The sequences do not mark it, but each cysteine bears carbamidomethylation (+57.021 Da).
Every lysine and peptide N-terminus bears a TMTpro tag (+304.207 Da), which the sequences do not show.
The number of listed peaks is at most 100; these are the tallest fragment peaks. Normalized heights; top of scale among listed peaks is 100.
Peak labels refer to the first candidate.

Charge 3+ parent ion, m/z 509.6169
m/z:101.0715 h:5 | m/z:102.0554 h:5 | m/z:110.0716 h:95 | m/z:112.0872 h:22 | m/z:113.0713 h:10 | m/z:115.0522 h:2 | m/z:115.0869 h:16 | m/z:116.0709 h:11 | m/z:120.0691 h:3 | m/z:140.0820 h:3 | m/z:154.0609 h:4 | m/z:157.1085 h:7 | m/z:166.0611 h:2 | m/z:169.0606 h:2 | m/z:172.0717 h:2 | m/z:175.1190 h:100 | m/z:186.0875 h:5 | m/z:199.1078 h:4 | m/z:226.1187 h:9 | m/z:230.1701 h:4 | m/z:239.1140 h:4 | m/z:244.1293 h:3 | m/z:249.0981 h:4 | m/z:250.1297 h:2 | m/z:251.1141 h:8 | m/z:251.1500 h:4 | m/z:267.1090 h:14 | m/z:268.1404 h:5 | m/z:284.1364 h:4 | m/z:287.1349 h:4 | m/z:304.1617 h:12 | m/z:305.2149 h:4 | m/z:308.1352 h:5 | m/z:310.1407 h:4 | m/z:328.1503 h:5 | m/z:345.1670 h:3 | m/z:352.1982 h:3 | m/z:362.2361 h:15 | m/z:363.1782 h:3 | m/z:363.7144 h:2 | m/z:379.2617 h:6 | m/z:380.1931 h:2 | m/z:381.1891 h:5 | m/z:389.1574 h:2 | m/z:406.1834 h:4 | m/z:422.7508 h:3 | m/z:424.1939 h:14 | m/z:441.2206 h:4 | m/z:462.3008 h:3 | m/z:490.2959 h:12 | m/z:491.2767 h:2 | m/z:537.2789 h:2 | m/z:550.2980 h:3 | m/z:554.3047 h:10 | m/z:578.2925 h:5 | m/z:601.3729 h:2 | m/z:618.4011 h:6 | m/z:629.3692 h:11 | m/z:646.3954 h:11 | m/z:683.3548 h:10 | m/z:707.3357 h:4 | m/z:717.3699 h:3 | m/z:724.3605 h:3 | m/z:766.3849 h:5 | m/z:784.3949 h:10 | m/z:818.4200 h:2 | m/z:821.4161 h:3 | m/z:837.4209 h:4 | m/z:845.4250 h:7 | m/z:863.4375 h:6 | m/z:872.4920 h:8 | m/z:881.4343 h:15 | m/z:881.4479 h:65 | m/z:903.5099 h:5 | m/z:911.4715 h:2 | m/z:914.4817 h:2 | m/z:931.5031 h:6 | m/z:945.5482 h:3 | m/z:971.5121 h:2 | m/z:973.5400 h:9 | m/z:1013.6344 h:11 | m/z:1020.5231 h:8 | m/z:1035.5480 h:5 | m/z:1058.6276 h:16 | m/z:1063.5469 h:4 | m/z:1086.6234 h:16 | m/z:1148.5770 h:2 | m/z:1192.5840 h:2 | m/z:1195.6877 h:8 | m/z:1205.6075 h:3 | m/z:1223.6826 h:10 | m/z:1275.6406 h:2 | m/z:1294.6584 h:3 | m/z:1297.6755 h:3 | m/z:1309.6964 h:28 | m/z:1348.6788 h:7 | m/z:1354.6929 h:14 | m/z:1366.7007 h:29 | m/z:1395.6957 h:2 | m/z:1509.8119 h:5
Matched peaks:
m/z 175.1190: y1
m/z 304.1617: y2
m/z 441.2206: y3
m/z 554.3047: y4
m/z 784.3949: y6
m/z 881.4479: y7
m/z 362.2361: b1
m/z 490.2959: b2
m/z 646.3954: b3
m/z 872.4920: b5
m/z 973.5400: b6
m/z 1086.6234: b7
m/z 1223.6826: b8
m/z 157.1085: y1-H2O
m/z 287.1349: y2-NH3
m/z 424.1939: y3-NH3
m/z 537.2789: y4-NH3
m/z 766.3849: y6-H2O
m/z 863.4375: y7-H2O
m/z 1020.5231: y8-NH3
m/z 1148.5770: y9-NH3
m/z 629.3692: b3-NH3
m/z 363.7144: b4-NH3^2+
m/z 462.3008: a2
m/z 618.4011: a3
m/z 945.5482: a6
m/z 1058.6276: a7
m/z 1195.6877: a8
m/z 239.1140: internal HE-CO
m/z 249.0981: internal HE-H2O
m/z 251.1500: internal LH
m/z 267.1090: internal HE
m/z 310.1407: internal PET-H2O
m/z 328.1503: internal PET
m/z 352.1982: internal TLH
m/z 380.1931: internal LHE
m/z 578.2925: internal PETLH
m/z 707.3357: internal PETLHE
m/z 101.0715: immonium Q
m/z 102.0554: immonium E
m/z 110.0716: immonium H
m/z 112.0872: immonium R-NH3
m/z 305.2149: intact tag
Assignment: GQRPETLHER
Probability: 99%
Elemental formula: C58[13C]7H108N20[15N]2O20 | Precursor error: +0.2 ppm | Explained intensity: 64% | Bonds covered: 9 of 9 | From protein: Sigma intracellular receptor 2 (TMEM97, Q5BJF2) | Species: Homo sapiens

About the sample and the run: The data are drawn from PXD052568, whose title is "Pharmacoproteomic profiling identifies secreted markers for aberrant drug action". The biological source of the sample is Homo sapiens. The study profiled the effects of 46 drugs and 8 tool compounds with different levels of liver-injury concern on the secretome of HepaRG hepatocyte-like cells, using TMT-based proteomics. Intracellular thermal proteome profiling was used to link dysregulated mechanisms to extracellular markers. The sample: strain: HepaRG. Digest: trypsin.